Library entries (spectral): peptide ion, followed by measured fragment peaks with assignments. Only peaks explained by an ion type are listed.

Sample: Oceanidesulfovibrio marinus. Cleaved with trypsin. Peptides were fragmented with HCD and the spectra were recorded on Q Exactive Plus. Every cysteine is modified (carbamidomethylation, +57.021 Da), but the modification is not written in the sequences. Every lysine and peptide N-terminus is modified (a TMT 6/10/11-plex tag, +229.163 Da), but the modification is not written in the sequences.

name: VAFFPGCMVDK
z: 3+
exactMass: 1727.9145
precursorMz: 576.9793
> 1139.555 0.02 [b8+]
> 1035.512 0.02 [y7+]
> 1008.517 0.14 [b7+]
> 980.523 0.05 [a7+]
> 938.462 0.06 [y6+]
> 881.443 0.05 [y5+]
> 848.487 0.16 [b6+]
> 721.411 0.24 [y4+]
> 694.412 0.99 [b4+]
> 666.417 0.13 [a4+]
> 590.371 0.60 [y3+]
> 572.359 0.02 [y3-H2O+]
> 547.343 0.58 [b3+]
> 519.350 0.06 [a3+]
> 518.262 0.09 [y7++]
> 491.302 1.00 [y2+]
> 473.292 0.02 [y2-H2O+]
> 446.153 0.04 [internal PGCM]
> 400.275 0.18 [b2+]
> 376.275 0.71 [y1+]
> 372.280 0.02 [a2+]
> 329.238 0.10 [b1+]
> 315.112 0.23 [internal PGC]
> 301.242 0.03 [a1+]
> 292.077 0.04 [internal CM]
> 264.083 0.03 [internal CM-CO]
> 231.116 0.02 [internal MV]
> 230.170 0.24 [tag ion]
> 218.059 0.02 [internal GC]
> 203.121 0.09 [internal MV-CO]
> 155.081 0.12 [internal PG]
> 133.043 0.33 [immonium C(cam)]
> 120.081 0.34 [immonium F]
> 104.053 0.28 [immonium M]
Confidence: near certain, 99%

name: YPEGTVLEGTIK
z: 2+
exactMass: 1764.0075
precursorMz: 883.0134
> 1389.755 0.03 [b11+]
> 1372.789 0.40 [y11+]
> 1371.747 0.02 [b11-H2O+]
> 1354.778 0.02 [y11-H2O+]
> 1276.667 0.04 [b10+]
> 1275.740 0.02 [y10+]
> 1175.616 0.02 [b9+]
> 1146.690 0.07 [y9+]
> 1118.591 0.08 [b8+]
> 1089.673 0.03 [y8+]
> 989.542 0.04 [b7+]
> 988.628 0.05 [y7+]
> 889.554 0.15 [y6+]
> 876.468 0.07 [b6+]
> 874.010 0.09 [precursor-H2O++]
> 777.398 0.05 [b5+]
> 776.471 0.09 [y5+]
> 686.897 0.09 [y11++]
> 676.353 0.02 [b4+]
> 647.428 0.26 [y4+]
> 619.326 0.10 [b3+]
> 597.323 0.02 [internal PEGTVL]
> 590.409 0.03 [y3+]
> 489.359 0.09 [y2+]
> 393.233 1.00 [b1+]
> 376.275 0.36 [y1+]
> 365.238 0.30 [a1+]
> 284.124 0.02 [internal PEG]
> 230.170 0.66 [tag ion]
> 227.103 0.03 [internal PE]
> 199.107 0.02 [internal PE-CO]
> 136.076 0.02 [immonium Y]
Confidence: near certain, 99%

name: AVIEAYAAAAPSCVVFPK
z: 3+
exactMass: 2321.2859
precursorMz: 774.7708
> 1162.651 0.21 [y8+]
> 1160.651 0.19 [b10+]
> 1089.614 0.17 [b9+]
> 1018.576 0.16 [b8+]
> 947.539 0.13 [b7+]
> 876.502 0.14 [b6+]
> 818.537 0.06 [y5+]
> 713.439 0.34 [b5+]
> 690.327 0.04 [internal PSCVVF]
> 642.402 0.10 [b4+]
> 620.400 0.35 [y3+]
> 581.828 0.06 [y8++]
> 543.259 0.10 [internal PSCVV]
> 513.359 0.04 [b3+]
> 473.328 1.00 [y2+]
> 444.191 0.16 [internal PSCV]
> 400.275 0.04 [b2+]
> 376.275 0.29 [y1+]
> 345.122 0.13 [internal PSC]
> 327.112 0.11 [internal PSC-H2O]
> 301.207 0.12 [b1+]
> 273.211 0.03 [a1+]
> 230.170 0.22 [tag ion]
> 214.118 0.04 [internal AAA]
> 136.076 0.43 [immonium Y]
> 120.081 0.06 [immonium F]
Confidence: near certain, 99%